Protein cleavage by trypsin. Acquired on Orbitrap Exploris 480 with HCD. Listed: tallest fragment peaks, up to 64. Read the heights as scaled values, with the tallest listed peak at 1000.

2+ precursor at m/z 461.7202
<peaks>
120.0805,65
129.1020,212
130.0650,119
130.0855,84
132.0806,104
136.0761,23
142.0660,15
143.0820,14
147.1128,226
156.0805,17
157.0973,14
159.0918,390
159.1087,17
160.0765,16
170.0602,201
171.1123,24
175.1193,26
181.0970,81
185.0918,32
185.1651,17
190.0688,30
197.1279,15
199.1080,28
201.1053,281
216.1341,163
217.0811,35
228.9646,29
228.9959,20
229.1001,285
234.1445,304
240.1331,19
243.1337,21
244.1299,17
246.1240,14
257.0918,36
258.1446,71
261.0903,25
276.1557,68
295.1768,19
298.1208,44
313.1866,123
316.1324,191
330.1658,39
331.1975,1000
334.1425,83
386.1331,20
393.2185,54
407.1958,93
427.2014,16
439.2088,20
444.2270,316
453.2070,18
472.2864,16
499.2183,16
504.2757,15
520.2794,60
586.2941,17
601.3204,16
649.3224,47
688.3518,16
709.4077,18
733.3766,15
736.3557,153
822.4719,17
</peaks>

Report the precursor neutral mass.
921.426 Da, from (m/z − 1.00728) × 2.

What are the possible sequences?
WSEIMEK
Chance of being right: 0.99

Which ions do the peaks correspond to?
m/z 129.1020: y1-H2O
m/z 130.0855: y1-NH3
m/z 147.1128: y1
m/z 159.0918: imm W
m/z 246.1240: a2
m/z 258.1446: y2-H2O
m/z 276.1557: y2
m/z 330.1658: internal SEI
m/z 407.1958: y3
m/z 453.2070: precursor-NH3++
m/z 520.2794: y4
m/z 649.3224: y5
m/z 736.3557: y6

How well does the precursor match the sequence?
Against the calculated m/z of 461.7206, the error is -0.8 ppm.